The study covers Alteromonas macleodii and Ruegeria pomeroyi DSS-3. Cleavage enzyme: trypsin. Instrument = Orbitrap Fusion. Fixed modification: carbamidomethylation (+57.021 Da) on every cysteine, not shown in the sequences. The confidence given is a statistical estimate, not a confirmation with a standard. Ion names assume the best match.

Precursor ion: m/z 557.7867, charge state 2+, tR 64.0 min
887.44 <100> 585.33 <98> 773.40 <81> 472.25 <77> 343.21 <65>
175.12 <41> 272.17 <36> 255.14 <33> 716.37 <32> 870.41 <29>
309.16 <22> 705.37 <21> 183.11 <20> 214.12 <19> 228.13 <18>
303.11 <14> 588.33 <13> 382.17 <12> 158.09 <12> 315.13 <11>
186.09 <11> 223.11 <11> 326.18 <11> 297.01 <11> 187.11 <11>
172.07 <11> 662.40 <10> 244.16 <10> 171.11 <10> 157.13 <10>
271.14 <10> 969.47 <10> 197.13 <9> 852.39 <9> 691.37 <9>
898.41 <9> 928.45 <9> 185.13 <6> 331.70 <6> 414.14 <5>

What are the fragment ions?
175.12 is y1+ +R, 272.17 is y2+ +P, 343.21 is y3+ +A, 472.25 is y4+ +E, 585.33 is y5+ +I, 716.37 is y6+ +M, 773.40 is y7+ +G, 887.44 is y8+ +N, 228.13 is b3+ +GAV, 158.09 is y1-NH3+, 255.14 is y2-NH3+, 326.18 is y3-NH3+, 870.41 is y8-NH3+, 382.17 is b5-NH3+, 171.11 is int. AV, 172.07 is int. NG, 214.12 is int. VN, 271.14 is int. VNG, 303.11 is int. NGM

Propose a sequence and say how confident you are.
GAVNGMIEAPR (confident)

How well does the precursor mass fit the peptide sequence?
By calculation the m/z is 557.7873, which means an error of -1.1 ppm.